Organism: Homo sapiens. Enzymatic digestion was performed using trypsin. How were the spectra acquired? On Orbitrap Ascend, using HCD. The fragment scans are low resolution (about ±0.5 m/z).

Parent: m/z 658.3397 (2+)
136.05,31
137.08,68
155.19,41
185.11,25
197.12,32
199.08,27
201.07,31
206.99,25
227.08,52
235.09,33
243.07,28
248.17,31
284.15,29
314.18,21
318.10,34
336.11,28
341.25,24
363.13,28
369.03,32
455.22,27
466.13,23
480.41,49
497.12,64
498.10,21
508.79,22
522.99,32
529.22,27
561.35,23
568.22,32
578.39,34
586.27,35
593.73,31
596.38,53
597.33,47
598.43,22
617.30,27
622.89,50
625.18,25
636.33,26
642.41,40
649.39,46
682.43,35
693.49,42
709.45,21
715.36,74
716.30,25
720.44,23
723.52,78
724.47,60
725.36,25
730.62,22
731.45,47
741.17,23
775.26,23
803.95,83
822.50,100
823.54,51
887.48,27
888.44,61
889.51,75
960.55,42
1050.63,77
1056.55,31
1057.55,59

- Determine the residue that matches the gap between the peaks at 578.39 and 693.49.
  Gap 115.10: aspartate (D), residue mass 115.03.

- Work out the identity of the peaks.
  136.05,Imm-Y
155.19,y1
363.13,b3-18
561.35,y4-17
578.39,y4
649.39,precursor-18^2
693.49,y5
720.44,b6-18
822.50,y6
823.54,y6 13C
1050.63,y8

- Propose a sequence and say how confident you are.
  #1 EK[Label:13C(6)15N(2)]DLEDLFYK[Label:13C(6)15N(2)] (0.99)